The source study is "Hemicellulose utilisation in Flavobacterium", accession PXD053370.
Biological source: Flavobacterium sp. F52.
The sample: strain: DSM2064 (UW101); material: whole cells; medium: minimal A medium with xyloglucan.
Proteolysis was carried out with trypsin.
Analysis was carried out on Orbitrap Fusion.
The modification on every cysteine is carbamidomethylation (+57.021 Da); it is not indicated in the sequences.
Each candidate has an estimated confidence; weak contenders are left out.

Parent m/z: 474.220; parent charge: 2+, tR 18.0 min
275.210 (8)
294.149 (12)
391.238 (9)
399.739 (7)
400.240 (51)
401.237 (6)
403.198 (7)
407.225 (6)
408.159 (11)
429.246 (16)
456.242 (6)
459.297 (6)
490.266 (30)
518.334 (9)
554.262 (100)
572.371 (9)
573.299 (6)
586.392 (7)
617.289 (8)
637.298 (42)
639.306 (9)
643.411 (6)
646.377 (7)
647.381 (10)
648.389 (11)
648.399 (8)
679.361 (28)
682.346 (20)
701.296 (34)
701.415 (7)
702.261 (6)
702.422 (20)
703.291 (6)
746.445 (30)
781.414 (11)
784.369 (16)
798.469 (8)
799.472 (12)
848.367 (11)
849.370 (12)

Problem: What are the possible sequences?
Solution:
1. VFM[+15.9949]PYM[+15.9949]K	0.99

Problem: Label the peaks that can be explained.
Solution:
294.149	y2
408.159	M[+15.9949]PY internal
490.266	y4-CH4SO
554.262	y4
637.298	y5-CH4SO
701.296	y5
784.369	y6-CH4SO
848.367	y6

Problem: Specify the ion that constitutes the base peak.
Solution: m/z 554.262 = y4; the last 4 residues (PYMK), charge 1+.

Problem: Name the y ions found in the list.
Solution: y2, y4, y5 and y6.

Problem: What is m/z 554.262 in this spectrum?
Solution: m/z 554.262 is identified as y4, representing the last 4 residues (PYMK), charge 1+.